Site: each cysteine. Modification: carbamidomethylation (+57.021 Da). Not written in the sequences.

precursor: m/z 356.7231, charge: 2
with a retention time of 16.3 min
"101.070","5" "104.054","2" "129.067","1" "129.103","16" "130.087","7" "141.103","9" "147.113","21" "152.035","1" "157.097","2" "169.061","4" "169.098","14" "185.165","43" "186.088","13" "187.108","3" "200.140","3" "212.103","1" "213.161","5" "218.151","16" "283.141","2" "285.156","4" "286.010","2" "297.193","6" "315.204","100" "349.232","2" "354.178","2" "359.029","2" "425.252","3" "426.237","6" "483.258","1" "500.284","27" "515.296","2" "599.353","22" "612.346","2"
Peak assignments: 147.11: y1 +K | 218.15: y2 +A | 315.20: y3 +P | 500.28: y5 +GQ | 599.35: y6 +V | 213.16: b2 +IV | 129.10: y1-H2O | 130.09: y1-NH3 | 200.14: y2-H2O | 297.19: y3-H2O | 425.25: y4-H2O | 426.24: y4-NH3 | 483.26: y5-NH3 | 185.17: a2 | 141.10: PA-CO internal | 157.10: VG internal | 169.10: PA internal | 186.09: GQ internal | 283.14: GQP internal | 285.16: VGQ internal | 354.18: GQPA internal | 101.07: imm Q
Potential peptides:
* IVGQPAK (prob. 95%)
PTMs: none | Precursor mass error: +5.2 ppm | Explained intensity: 93% | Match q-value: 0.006 | Measured neutral mass: 711.432 Da | Residues the ladder does not order: G3-Q4

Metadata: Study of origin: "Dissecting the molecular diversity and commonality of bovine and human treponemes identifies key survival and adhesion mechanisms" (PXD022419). Enzyme: trypsin. The instrument in this experiment was Q Exactive.